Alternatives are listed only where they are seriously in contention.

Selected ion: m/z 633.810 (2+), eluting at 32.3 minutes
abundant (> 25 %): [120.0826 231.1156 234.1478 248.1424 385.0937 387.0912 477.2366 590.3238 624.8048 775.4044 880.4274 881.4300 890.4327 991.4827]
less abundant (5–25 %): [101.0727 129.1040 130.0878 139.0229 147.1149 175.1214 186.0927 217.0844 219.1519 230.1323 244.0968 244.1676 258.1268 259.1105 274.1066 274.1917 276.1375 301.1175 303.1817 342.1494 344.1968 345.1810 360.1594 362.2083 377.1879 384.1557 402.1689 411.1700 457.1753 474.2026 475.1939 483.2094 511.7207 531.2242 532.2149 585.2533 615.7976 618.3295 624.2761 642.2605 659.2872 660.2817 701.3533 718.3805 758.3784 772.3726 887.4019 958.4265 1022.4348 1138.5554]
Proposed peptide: QFTDGQIDQSK
Match confidence: 0.99
Modified residues: none | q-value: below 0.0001 | Stretches of unproven order: none
Fragment ions: 624.8048 prec-H2O++, 991.4827 y9, 775.4044 y7, 477.2366 y4, 248.1424 a2, 590.3238 y5, 890.4327 y8, 234.1478 y2, 120.0826 imm. F, 362.2083 y3, 258.1268 b2-H2O, 147.1149 y1, 129.1040 y1-H2O, 345.1810 y3-NH3, 360.1594 b3-NH3, 276.1375 b2, 217.0844 TD internal, 259.1105 b2-NH3, 474.2026 b4-H2O, 887.4019 b8-H2O, 101.0727 a1, 344.1968 y3-H2O, 1138.5554 y10, 659.2872 b6-H2O, 718.3805 y6, 475.1939 b4-NH3, 531.2242 b5-H2O, 130.0878 y1-NH3, 758.3784 y7-NH3, 701.3533 y6-NH3, 274.1066 TDG internal, 532.2149 b5-NH3, 377.1879 b3, 402.1689 TDGQ internal, 244.0968 DQ internal, 301.1175 DGQ internal, 772.3726 b7-H2O

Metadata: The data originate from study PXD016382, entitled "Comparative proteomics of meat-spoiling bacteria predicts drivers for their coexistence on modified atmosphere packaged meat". The protease here was trypsin. Fragmentation by HCD; spectra measured on Q Exactive HF-X.